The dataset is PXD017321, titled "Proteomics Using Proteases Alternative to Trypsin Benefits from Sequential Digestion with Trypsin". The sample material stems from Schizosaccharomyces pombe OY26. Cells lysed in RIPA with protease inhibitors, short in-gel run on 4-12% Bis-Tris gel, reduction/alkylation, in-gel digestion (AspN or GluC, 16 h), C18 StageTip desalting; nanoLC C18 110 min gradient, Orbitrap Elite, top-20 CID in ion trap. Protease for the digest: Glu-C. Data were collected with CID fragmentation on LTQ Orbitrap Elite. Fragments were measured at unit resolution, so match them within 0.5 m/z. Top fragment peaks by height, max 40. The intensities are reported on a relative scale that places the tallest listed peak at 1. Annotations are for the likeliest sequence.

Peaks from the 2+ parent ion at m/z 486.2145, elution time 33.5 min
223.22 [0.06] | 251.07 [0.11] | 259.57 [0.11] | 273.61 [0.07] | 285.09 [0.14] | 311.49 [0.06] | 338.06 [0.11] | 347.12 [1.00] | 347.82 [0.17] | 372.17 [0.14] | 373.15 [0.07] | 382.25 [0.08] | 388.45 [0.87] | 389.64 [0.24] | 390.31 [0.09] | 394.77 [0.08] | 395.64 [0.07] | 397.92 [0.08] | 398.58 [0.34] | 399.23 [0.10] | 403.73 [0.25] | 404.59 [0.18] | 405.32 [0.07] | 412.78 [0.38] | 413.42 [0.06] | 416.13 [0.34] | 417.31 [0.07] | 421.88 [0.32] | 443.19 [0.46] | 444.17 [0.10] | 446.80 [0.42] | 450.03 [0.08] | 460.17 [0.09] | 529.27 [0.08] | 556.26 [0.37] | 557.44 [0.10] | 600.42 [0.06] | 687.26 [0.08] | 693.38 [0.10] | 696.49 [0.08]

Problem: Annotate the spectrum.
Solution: y2 +HE (285.09), y3 +S (372.17), y4 +A (443.19), y5 +I (556.26), y6 +H (693.38), y6(2+) (347.12), b3 +YDH (416.13), b4 +I (529.27), b5 +A (600.42), b6 +S (687.26), b7(2+) +H (412.78), a2 (251.07), b3+i (417.31), y4+i (444.17), y5+i (557.44)

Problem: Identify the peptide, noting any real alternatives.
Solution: YDHIASHE
How sure: almost certain

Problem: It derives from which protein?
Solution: Protein phosphatase 2C homolog 2 (ptc2, Q09172), residues 339 to 346.